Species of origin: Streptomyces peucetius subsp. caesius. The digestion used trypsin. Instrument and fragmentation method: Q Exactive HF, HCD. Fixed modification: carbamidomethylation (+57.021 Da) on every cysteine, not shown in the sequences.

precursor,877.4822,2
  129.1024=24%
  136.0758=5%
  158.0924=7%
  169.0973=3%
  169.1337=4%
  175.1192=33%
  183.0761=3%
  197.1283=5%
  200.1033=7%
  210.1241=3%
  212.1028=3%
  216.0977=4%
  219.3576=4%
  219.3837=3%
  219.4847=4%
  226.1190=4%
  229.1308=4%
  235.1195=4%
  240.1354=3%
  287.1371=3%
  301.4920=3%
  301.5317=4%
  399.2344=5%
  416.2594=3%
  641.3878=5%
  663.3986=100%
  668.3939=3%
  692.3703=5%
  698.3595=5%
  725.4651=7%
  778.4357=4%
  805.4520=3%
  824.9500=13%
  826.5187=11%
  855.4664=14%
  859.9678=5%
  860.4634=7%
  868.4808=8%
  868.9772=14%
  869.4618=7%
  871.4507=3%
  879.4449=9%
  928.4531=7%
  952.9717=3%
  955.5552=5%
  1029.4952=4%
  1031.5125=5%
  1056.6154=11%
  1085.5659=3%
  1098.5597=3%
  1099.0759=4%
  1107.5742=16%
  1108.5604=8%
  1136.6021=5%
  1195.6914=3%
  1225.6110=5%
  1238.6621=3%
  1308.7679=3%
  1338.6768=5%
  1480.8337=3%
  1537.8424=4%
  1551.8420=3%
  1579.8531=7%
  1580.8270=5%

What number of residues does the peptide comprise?
Length: 17 residues.

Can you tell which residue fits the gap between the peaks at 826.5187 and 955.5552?
The gap comes to 129.0365. The residue that fits is glutamate (E), residue mass 129.0426.

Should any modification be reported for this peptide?
No modifications to list.

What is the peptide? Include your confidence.
AQGGDIRTETPVLGLAR (prob. 0.99)

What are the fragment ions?
158.0924 -> y1-NH3, 169.1337 -> PV-CO internal, 175.1192 -> y1, 183.0761 -> b2-NH3, 197.1283 -> PV internal, 200.1033 -> b2, 229.1308 -> a3, 399.2344 -> y4-NH3, 416.2594 -> y4, 663.3986 -> y12++, 698.3595 -> b7, 725.4651 -> y7, 826.5187 -> y8, 868.4808 -> precursor-H2O++, 868.9772 -> precursor-NH3++, 928.4531 -> b9, 955.5552 -> y9, 1029.4952 -> b10, 1056.6154 -> y10, 1195.6914 -> y11-NH3, 1225.6110 -> b12, 1308.7679 -> y12-NH3, 1338.6768 -> b13, 1480.8337 -> y14-NH3, 1537.8424 -> y15-NH3, 1551.8420 -> a16, 1579.8531 -> b16

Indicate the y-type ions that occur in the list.
y1, y4, y7, y8, y9, y10 and y12.